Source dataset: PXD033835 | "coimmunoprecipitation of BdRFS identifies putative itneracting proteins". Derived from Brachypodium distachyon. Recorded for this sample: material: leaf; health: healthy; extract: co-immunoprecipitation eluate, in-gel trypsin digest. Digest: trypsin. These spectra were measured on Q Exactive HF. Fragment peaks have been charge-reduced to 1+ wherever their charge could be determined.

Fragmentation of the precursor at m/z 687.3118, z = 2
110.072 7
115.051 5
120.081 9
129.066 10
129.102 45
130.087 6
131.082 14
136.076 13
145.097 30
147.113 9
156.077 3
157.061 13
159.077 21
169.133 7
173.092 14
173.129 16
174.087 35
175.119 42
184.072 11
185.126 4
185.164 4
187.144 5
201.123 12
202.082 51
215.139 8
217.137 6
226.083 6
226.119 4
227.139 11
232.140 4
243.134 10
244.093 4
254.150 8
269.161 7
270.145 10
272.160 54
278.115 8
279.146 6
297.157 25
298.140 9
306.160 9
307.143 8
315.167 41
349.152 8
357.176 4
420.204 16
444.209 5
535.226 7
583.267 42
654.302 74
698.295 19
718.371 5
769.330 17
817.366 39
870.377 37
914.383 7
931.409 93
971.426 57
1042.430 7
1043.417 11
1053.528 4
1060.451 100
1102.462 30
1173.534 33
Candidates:
  SALMTTAYNMDR: secure, 99%
PTMs: none
Theoretical neutral mass: 1372.6115 Da
Bond coverage: 8 of 11
Residues the ladder does not order: S1-A2, N9-D11
Ions assigned:
131.082,a2
136.076,imm Y
159.077,b2
175.119,y1
254.150,b3-H2O
272.160,b3
349.152,int AYN
535.226,y4
698.295,y5
769.330,y6
870.377,y7
971.426,y8
1102.462,y9